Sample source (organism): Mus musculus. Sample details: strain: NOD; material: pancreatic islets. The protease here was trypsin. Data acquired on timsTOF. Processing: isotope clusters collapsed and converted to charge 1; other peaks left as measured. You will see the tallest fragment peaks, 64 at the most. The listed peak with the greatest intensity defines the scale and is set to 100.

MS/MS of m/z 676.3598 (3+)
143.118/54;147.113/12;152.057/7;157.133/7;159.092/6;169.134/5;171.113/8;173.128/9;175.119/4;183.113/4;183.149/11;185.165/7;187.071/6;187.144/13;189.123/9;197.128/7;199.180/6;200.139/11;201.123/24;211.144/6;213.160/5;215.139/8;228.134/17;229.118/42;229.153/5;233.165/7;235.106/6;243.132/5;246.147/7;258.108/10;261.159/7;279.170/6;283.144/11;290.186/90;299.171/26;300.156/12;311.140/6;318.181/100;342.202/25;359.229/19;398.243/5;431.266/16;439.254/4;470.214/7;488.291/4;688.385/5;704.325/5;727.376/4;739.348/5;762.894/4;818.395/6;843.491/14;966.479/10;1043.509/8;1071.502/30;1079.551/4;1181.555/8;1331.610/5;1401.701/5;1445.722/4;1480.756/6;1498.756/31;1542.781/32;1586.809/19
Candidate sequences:
* VELVPPTPAEIPTAIQSVK, carrying a calcium ion in place of two protons (+37.947 Da) at an undetermined site (40%)
Precursor neutral mass: 2026.058 Da
Peak labels:
y1 147.113
a2 201.123
b2 229.118
y2-NH3 229.153
y5-NH3²⁺ 279.170
b3 342.202
int ELVP 439.254
y8 843.491
a10 1043.509
b10 1071.502
y15 1586.809